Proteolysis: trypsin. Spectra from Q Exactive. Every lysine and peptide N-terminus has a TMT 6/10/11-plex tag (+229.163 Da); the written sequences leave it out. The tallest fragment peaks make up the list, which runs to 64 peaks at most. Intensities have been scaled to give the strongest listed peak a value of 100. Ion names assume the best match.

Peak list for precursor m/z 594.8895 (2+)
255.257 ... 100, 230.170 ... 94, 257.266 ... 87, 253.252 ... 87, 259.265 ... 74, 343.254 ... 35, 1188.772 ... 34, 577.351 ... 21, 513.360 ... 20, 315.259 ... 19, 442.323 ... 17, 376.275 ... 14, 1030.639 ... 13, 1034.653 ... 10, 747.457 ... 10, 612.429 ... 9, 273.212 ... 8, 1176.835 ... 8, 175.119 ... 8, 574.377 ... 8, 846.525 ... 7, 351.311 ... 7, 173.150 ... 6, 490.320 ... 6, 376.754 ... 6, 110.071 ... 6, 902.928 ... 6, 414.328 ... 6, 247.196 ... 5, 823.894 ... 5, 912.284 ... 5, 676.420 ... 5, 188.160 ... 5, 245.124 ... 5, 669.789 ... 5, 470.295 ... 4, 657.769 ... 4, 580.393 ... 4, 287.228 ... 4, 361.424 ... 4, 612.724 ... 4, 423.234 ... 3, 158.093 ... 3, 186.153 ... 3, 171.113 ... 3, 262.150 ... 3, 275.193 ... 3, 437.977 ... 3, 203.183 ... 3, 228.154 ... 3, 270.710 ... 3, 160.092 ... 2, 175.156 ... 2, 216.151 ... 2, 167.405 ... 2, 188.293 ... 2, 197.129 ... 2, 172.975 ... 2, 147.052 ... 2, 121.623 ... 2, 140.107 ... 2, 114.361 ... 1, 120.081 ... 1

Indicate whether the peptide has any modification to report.
The answer is no.

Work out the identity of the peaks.
y1+ (376.275) | y2+ (490.320) | y3+ (577.351) | y4+ (676.420) | y5+ (747.457) | y6+ (846.525) | b1+ (343.254) | b2+ (442.323) | b3+ (513.360) | b4+ (612.429) | a1+ (315.259) | a2+ (414.328) | precursor+ (1188.772) | whole tag (230.170)

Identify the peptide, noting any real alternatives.
1. LVAVSNK (almost certain, 99%)

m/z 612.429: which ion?
m/z 612.429 is labelled b4+, which refers to the first 4 residues (LVAV), charge 1+.